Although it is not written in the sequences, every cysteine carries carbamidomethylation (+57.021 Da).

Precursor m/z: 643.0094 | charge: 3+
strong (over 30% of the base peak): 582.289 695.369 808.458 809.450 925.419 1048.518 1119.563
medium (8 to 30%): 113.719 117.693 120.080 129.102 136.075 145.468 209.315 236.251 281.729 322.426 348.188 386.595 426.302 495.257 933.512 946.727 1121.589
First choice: KLALQTYDDAILSFSNK
Confidence in the match: very strong
PTMs: none
Formula: C87H139N21O28
Monoisotopic mass: 1926.0098 Da
Mass error: -1.8 ppm
Cleavages seen: 8 of 16
Ion assignments:
m/z 120.080: immonium F
m/z 129.102: y1-H2O+
m/z 136.075: immonium Y
m/z 348.188: y3+
m/z 426.302: b4+
m/z 495.257: y4+
m/z 582.289: y5+
m/z 695.369: y6+
m/z 808.458: y7+
m/z 933.512: b8+
m/z 1048.518: b9+
m/z 1119.563: b10+

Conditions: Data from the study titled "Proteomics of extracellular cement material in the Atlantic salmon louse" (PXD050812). The sample comes from Lepeophtheirus salmonis. The study characterises major vault protein paralogues in the salmon louse and their expression across tissues. A single gel band at about 100 kDa from cement of adult female lice was analysed by proteomics to identify the protein. Sample details: material: cement (egg string material); time: adult female; extract: SDS-PAGE gel band at 100 kDa. Digestion enzyme: trypsin. Fragmentation was carried out by HCD, with Orbitrap Eclipse as the instrument.